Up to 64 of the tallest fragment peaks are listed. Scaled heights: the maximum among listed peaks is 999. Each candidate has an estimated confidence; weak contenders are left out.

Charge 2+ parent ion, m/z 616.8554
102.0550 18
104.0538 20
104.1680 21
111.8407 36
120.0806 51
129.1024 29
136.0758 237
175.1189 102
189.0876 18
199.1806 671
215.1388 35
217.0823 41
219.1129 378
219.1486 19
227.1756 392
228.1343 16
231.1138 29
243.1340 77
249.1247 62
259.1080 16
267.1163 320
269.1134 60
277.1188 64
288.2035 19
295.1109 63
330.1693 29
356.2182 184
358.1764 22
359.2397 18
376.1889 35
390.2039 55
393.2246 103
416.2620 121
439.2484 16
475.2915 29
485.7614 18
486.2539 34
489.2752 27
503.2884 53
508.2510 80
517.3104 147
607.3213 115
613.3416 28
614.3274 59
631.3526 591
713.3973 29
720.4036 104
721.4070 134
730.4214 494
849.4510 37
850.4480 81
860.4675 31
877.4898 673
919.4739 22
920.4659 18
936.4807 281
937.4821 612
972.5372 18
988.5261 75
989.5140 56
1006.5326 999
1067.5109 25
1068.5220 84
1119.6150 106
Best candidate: LLEFVNTGALR
Certainty: confident
PTMs: none; Monoisotopic mass: 1231.6925 Da; Precursor error: +3.1 ppm; Intensity explained: 63%; Bonds covered: 10 of 10; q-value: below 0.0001; Protein match: tRNA modification GTPase MnmE (mnmE, F0REK8); Residues: 395-405; Species: Cellulophaga lytica; Precursor neutral mass: 1231.696 Da
Matched peaks:
- immonium E, 102.0550
- immonium F, 120.0806
- y1, 175.1189
- a2, 199.1806
- internal LE-CO, 215.1388
- b2, 227.1756
- internal LE, 243.1340
- internal EF-CO, 249.1247
- internal EF-H2O, 259.1080
- internal EF, 277.1188
- y2, 288.2035
- b3, 356.2182
- internal EFV-H2O, 358.1764
- y3, 359.2397
- internal EFV, 376.1889
- internal LEF, 390.2039
- y4, 416.2620
- y8++, 439.2484
- a4, 475.2915
- b4, 503.2884
- y5, 517.3104
- y6-H2O, 613.3416
- y6-NH3, 614.3274
- y6, 631.3526
- y7-NH3, 713.3973
- y7, 730.4214
- y8-NH3, 860.4675
- y8, 877.4898
- y9-H2O, 988.5261
- y9-NH3, 989.5140
- y9, 1006.5326
- y10, 1119.6150
Probably co-isolated: YMSELVDFAR (2+, m/z 615.80): b2 295.1109, y3 393.2246, y4 508.2510, y5 607.3213, y6 720.4036, y7 849.4510, y8 936.4807

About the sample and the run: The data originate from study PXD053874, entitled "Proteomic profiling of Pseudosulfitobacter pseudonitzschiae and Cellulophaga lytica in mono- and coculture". The study's record names Cellulophaga lytica and Pseudosulfitobacter pseudonitzschiae. Sample conditions: material: cells from agar colonies; medium: RMAR agar (1.2% agar). The proteins were cleaved with trypsin. Mass spectrometer: Orbitrap Exploris 480. Fragmentation method: HCD.